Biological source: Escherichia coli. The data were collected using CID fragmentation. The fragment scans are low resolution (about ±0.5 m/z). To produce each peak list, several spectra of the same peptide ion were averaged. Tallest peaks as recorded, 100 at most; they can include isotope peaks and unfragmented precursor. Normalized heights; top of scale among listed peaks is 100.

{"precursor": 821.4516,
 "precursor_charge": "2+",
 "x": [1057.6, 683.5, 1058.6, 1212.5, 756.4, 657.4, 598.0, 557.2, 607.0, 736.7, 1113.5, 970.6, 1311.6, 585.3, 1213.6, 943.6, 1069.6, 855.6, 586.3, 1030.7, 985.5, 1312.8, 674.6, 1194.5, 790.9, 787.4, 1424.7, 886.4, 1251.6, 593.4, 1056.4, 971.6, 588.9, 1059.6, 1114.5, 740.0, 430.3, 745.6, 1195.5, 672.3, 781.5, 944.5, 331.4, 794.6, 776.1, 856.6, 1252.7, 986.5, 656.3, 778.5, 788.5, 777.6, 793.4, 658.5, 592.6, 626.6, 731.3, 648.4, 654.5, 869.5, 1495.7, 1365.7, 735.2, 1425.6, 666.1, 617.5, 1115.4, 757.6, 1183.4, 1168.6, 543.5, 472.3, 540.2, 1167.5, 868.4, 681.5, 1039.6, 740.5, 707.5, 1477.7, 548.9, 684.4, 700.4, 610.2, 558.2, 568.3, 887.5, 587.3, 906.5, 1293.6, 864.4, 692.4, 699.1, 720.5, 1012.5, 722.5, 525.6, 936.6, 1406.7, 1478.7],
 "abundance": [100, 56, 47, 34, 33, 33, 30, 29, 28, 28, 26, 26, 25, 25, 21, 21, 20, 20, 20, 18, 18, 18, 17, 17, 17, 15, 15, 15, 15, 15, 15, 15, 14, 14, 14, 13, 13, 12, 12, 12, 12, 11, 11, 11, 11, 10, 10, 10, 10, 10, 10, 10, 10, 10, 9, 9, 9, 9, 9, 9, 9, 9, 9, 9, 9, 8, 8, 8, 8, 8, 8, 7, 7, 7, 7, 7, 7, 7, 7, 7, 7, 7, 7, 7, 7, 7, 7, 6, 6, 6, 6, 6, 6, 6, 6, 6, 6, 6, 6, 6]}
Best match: YLNGHSDVVAGVVIAK - confident, 99%
Modified residues: none; Formula: C74H120N20O22; Intensity explained: 55%; From protein: Cystathionine gamma-synthase (metB, P00935); Residues: 199-214; Species: Escherichia coli; Residues whose order the peaks leave open: Y1-L2, G4-H5
Peak assignments:
m/z 331.4: y(3)
m/z 430.3: y(4)
m/z 557.2: a(5) or b(11)^2
m/z 585.3: b(5)
m/z 626.6: y(13)^2
m/z 657.4: y(7)
m/z 658.5: y(7) iso1
m/z 672.3: b(6)
m/z 683.5: y(14)^2
m/z 756.4: y(8)
m/z 757.6: y(8) iso1
m/z 787.4: b(7)
m/z 788.5: b(7) iso1
m/z 855.6: y(9)
m/z 856.6: y(9) iso1
m/z 868.4: b(8)-H2O
m/z 886.4: b(8)
m/z 887.5: b(8) iso1
m/z 970.6: y(10)
m/z 971.6: y(10) iso1
m/z 985.5: b(9)
m/z 986.5: b(9) iso1
m/z 1056.4: b(10)
m/z 1057.6: y(11)
m/z 1058.6: y(11) iso1
m/z 1113.5: b(11)
m/z 1114.5: b(11) iso1
m/z 1194.5: b(12)-H2O or y(12)
m/z 1212.5: b(12)
m/z 1213.6: b(12) iso1
m/z 1251.6: y(13)
m/z 1252.7: y(13) iso1
m/z 1293.6: b(13)-H2O
m/z 1311.6: b(13)
m/z 1365.7: y(14)
m/z 1406.7: b(14)-H2O
m/z 1424.7: b(14)
m/z 1425.6: b(14) iso1
m/z 1477.7: b(15)-H2O
m/z 1495.7: b(15)